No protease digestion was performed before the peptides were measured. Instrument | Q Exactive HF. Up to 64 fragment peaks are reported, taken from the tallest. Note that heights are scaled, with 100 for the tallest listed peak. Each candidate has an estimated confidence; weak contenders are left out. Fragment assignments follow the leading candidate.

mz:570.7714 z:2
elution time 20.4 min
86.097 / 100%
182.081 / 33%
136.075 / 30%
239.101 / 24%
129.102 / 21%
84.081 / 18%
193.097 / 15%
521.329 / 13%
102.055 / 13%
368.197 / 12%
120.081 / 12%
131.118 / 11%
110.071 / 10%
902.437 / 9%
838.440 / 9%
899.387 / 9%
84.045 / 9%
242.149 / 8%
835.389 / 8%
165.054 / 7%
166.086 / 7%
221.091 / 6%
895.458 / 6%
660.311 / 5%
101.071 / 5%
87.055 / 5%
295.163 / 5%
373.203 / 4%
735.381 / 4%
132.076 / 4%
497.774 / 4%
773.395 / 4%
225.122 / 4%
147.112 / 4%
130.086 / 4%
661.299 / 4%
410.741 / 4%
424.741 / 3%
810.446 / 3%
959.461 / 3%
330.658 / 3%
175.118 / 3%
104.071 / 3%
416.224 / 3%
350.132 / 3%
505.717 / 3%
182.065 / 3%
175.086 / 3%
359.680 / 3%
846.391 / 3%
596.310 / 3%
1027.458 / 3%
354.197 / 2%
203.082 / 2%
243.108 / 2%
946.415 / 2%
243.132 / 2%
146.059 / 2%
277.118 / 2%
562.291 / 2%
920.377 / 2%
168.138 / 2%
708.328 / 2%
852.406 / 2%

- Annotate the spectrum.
  182.08 -> y_1+ +Y | 239.10 -> y_2+ +G | 899.39 -> y_7+ | 242.15 -> b_2+ +IQ | 660.31 -> b_5+ +M[+15.9949]RD | 330.66 -> b_5++ | 773.40 -> b_6+ +L | 902.44 -> b_7+ +E | 959.46 -> b_8+ +G | 221.09 -> y_2-H2O+ | 350.13 -> y_3-H2O+ | 835.39 -> y_7-CH4SO+ | 505.72 -> y_8-NH3++ | 225.12 -> b_2-NH3+ | 596.31 -> b_5-CH4SO+ | 838.44 -> b_7-CH4SO+ | 895.46 -> b_8-CH4SO+ | 243.13 -> internal LE | 84.05 -> imm E-H2O | 86.10 -> imm L/I | 101.07 -> imm Q | 102.06 -> imm E | 136.08 -> imm Y

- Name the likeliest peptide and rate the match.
  IQM[+15.9949]RDLEGY [firm]

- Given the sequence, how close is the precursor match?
  A theoretical m/z of 570.7713 puts the error at +0.1 ppm.

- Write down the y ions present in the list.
  y1, y2 and y7.

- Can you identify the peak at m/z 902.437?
  The m/z 902.437 peak is b_7+, meaning the first 7 residues (IQMRDLE), charge 1+.